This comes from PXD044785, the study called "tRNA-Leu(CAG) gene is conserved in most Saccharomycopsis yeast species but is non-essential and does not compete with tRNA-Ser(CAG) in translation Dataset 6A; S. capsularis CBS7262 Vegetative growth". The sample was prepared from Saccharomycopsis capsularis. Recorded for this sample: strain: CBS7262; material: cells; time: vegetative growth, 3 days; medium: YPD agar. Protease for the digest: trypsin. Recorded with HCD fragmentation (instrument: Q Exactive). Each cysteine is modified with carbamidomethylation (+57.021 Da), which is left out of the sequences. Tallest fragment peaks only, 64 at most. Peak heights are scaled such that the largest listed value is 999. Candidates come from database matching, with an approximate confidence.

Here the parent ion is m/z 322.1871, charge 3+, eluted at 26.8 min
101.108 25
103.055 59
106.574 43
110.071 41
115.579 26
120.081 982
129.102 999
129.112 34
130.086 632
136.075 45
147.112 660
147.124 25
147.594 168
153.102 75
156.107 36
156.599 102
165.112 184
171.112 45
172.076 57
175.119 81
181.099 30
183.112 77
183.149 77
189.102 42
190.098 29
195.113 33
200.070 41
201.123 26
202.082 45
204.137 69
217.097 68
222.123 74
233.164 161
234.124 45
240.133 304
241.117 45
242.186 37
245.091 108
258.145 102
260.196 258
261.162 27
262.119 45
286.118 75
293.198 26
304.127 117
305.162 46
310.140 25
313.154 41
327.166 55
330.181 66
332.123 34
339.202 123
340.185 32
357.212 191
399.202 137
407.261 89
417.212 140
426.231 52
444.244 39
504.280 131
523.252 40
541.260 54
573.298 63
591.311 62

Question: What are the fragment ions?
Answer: 147.112 y1 +K, 260.196 y2 +I, 407.261 y3 +F, 204.137 y3++, 258.145 b2 +KE, 357.212 b3 +V, 444.244 b4 +S, 129.102 y1-H2O, 130.086 y1-NH3, 242.186 y2-H2O, 504.280 y4-NH3, 591.311 y5-NH3, 240.133 b2-H2O, 241.117 b2-NH3, 339.202 b3-H2O, 340.185 b3-NH3, 426.231 b4-H2O, 541.260 b5-NH3, 101.108 a1, 202.082 internal SN, 234.124 internal NF-CO, 262.119 internal NF, 120.081 Imm-F

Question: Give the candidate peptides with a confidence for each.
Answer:
#1 KEVSNFIK (0.99)

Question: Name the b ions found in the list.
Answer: b2, b3 and b4.

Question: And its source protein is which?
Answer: Elongation factor 1-alpha (DASC09_009800, A0AAV5QFD5, Saccharomycopsis crataegensis), residues 170 to 177; it is shared, with other genes numbering 1.

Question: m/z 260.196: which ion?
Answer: The signal at m/z 260.196 is annotated y2: the last 2 residues (IK), charge 1+.